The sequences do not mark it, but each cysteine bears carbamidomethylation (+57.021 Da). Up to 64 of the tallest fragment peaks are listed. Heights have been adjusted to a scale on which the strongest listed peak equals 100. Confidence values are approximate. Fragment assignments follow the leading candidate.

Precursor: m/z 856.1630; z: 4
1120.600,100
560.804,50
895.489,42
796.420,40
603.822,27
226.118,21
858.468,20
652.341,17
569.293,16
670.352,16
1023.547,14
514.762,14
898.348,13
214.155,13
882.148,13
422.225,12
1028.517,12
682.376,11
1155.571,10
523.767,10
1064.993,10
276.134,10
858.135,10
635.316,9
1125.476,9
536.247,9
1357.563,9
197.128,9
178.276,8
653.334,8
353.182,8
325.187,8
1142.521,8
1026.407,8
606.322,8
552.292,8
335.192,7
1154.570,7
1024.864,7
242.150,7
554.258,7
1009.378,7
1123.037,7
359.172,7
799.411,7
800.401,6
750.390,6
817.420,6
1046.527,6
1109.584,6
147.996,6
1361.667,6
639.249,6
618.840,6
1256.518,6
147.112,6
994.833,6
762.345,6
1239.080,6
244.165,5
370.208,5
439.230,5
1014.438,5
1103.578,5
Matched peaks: y1 (147.112) | y3 (335.192) | y4 (422.225) | y5 (569.293) | y6 (682.376) | y7 (796.420) | y8 (895.489) | y9 (1023.547) | y10 (1120.600) | y10^2+ (560.804) | y20^2+ (1123.037) | y22^2+ (1239.080) | b2 (242.150) | b3 (370.208) | b6 (670.352) | b7 (817.420) | b9 (1046.527) | y10-NH3 (1103.578) | y10-NH3^2+ (552.292) | y19-NH3^2+ (1064.993) | b3-NH3 (353.182) | b5-NH3 (554.258) | b6-H2O (652.341) | b7-H2O (799.411) | b7-NH3 (800.401) | b9-H2O (1028.517) | b20-H2O^2+ (1142.521) | a2 (214.155) | internal QP (226.118) | internal FQ (276.134) | internal PQV (325.187) | internal MVQ (359.172) | internal PQVN (439.230)
Possible identities:
#1 QIQNSVFQTMVQMQHSGDNQPQVNLFSSTK (0.99)
Modified residues: none
Calculated monoisotopic mass: 3420.6191 Da
Explained intensity: 64%
Backbone bonds with an ion: 16 of 29
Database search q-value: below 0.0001
Source protein: Nuclear factor of activated T-cells 5 (NFAT5, O94916)
Neutral mass: 3420.623 Da

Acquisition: The study covers Homo sapiens and Mus musculus. The digesting enzyme was trypsin. Mass spectrometer: Orbitrap Fusion Lumos. Fragmentation method: HCD.